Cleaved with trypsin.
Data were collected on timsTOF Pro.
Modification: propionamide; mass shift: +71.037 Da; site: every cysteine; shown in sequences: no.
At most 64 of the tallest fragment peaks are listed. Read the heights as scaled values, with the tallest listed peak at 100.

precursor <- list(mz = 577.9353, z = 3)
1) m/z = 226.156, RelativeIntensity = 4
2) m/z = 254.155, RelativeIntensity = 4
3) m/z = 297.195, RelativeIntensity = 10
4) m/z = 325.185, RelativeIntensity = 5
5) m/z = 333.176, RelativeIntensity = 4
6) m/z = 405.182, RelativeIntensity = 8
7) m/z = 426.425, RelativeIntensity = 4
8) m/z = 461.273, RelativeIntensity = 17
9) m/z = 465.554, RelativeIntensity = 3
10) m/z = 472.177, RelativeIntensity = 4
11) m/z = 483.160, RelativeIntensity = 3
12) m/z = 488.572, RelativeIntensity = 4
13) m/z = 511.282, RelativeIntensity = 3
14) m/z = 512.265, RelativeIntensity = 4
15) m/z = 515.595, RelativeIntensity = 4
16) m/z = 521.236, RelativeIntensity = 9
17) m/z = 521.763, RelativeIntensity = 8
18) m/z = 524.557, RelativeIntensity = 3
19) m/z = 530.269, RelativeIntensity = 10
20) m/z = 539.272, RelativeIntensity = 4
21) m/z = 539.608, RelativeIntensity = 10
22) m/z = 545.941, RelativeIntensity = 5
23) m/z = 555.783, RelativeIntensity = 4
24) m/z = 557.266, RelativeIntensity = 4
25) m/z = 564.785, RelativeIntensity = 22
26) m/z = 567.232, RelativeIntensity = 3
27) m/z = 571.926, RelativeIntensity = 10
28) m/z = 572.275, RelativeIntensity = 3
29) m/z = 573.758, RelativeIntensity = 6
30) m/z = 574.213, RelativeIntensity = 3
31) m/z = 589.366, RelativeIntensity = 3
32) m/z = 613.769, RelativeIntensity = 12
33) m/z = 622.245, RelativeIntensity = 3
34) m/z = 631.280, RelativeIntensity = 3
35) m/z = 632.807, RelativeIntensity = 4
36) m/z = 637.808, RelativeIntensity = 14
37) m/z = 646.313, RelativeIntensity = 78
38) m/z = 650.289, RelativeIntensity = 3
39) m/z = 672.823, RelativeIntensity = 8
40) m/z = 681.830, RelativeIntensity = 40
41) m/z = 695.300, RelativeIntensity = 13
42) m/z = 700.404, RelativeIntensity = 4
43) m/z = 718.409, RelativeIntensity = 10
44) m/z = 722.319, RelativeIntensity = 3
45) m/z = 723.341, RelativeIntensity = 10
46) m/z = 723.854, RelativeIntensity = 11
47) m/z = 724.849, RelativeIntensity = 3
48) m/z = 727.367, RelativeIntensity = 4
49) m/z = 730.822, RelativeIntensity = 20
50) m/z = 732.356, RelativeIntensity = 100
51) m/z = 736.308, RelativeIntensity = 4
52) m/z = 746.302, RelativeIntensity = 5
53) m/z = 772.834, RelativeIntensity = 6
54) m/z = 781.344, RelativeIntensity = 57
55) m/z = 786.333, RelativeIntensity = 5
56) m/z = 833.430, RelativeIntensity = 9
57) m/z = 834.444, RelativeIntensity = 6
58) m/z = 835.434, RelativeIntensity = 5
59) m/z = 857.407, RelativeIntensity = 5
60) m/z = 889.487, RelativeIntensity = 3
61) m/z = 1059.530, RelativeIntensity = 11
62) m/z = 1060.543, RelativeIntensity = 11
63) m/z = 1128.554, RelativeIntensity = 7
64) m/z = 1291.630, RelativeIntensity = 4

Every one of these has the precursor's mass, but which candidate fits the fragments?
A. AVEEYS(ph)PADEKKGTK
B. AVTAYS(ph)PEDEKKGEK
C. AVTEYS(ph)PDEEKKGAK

Selected: B, AVTAYS(ph)PEDEKKGEK. Totals of matched b and y ions: 1 for A, 11 for B and 2 for C.

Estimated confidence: 99%
Labelled peaks:
* 333.18 = y3
* 461.27 = y4
* 589.37 = y5
* 718.41 = y6
* 833.43 = y7
* 1059.53 = y9
* 530.27 = y9++
* 613.77 = y10++
* 695.30 = y11++
* 730.82 = y12++
* 781.34 = y13++
* 700.40 = y6-H2O
* 1128.55 = y10-H3PO4
* 564.79 = y10-H3PO4++
* 646.31 = y11-H3PO4++
* 681.83 = y12-H3PO4++
* 732.36 = y13-H3PO4++
* 772.83 = y13-NH3++
* 325.19 = b4-H2O
* 571.93 = p-H2O+++
* 1060.54 = y9 isotope